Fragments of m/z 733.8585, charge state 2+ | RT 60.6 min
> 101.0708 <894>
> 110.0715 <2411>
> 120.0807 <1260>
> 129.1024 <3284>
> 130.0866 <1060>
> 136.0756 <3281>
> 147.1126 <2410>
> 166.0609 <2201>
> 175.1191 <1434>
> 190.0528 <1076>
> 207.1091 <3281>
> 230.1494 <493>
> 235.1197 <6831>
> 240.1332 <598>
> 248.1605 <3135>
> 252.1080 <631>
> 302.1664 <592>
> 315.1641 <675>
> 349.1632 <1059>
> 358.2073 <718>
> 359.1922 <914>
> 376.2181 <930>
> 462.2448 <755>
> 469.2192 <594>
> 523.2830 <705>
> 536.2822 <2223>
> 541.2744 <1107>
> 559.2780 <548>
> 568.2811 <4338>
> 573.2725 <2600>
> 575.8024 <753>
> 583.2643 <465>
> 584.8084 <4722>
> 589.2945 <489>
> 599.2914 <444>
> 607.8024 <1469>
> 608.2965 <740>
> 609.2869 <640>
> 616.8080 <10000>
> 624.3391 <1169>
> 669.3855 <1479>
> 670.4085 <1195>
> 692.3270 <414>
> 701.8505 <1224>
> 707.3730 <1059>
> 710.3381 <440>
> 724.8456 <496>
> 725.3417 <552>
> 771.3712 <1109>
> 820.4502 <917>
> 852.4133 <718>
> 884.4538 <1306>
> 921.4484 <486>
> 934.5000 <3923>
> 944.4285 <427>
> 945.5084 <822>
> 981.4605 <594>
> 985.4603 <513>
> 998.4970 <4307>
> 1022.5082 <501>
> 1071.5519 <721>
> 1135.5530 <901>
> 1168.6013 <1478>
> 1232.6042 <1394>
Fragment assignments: 147.1126: y1; 248.1605: y2; 376.2181: y3; 523.2830: y4; 624.3391: y5; 771.3712: y6; 884.4538: y7; 998.4970: y8; 1135.5530: y9; 568.2811: y9 2+; 1232.6042: y10; 616.8080: y10 2+; 469.2192: b4; 583.2643: b5; 944.4285: b8; 129.1024: y1-H2O; 130.0866: y1-NH3; 230.1494: y2-H2O; 358.2073: y3-H2O; 359.1922: y3-NH3; 707.3730: y6-CH4SO; 820.4502: y7-CH4SO; 934.5000: y8-CH4SO; 1071.5519: y9-CH4SO; 536.2822: y9-CH4SO 2+; 559.2780: y9-H2O 2+; 584.8084: y10-CH4SO 2+; 607.8024: y10-H2O 2+; 608.2965: y10-NH3 2+; 724.8456: precursor-H2O 2+; 725.3417: precursor-NH3 2+; 235.1197: int. PH; 252.1080: int. HN; 349.1632: int. PHN; 462.2448: int. PHNL; 101.0708: imm. Q; 110.0715: imm. H; 120.0807: imm. F; 136.0756: imm. Y
Sequence: AYPHNLM[Oxidation]TFQTK
Certainty: almost certain
Also possible: none in contention
Modifications: oxidation on M7
Chemical formula: C66H99N17O19S
Calculated mass: 1465.7024 Da
Precursor mass error: +0.0 ppm
Bonds covered: 10 of 11
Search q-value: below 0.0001
From protein: Translocating chain-associated membrane protein 1 (Tram1, Q91V04)
Location: 155-166
Taxon: Mus musculus
Observed mass: 1465.702 Da

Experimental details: Source species: Mus musculus. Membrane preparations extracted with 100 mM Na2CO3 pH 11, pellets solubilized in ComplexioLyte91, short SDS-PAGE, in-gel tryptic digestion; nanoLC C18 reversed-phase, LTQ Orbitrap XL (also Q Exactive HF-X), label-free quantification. Recorded for this sample: genotype: wild type; material: spleen; extract: integral membrane fraction (carbonate-extracted); time: adult. The sample was digested using trypsin.